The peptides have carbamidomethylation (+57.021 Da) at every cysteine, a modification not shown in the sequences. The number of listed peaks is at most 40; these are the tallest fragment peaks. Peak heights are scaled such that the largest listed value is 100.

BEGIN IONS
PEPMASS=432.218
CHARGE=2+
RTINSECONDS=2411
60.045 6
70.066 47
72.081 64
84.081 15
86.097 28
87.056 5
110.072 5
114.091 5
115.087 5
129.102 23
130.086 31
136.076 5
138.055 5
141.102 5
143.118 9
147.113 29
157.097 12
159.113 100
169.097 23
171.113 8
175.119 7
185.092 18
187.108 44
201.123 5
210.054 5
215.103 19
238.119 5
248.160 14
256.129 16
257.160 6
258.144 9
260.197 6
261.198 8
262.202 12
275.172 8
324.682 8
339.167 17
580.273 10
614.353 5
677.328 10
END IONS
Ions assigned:
y1	147.113
y2	275.172
y4	580.273
y5	677.328
y5^2+	339.167
b2	187.108
y1-H2O	129.102
y1-NH3	130.086
y2-H2O	257.160
y2-NH3	258.144
b2-H2O	169.097
a1	60.045
a2	159.113
int PS-CO	157.097
int PS	185.092
immonium P	70.066
immonium V	72.081
immonium K-NH3	84.081
Putative IDs:
1) SVPSW(+31.99)QK [fairly high]
Formula: C38H58N10O13 | Calculated monoisotopic mass: 862.4185 Da | Explained intensity: 71% | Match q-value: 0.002 | From protein: Small ribosomal subunit protein uS15 (rps-13, P51404) | Taxon: Caenorhabditis elegans | Observed mass: 862.421 Da | Order not shown by the fragments: S1-V2, S4-W5

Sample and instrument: Organisms in this study: Caenorhabditis elegans and Homo sapiens. Cleavage enzyme: trypsin. Note that the data were acquired on Q Exactive HF with HCD fragmentation.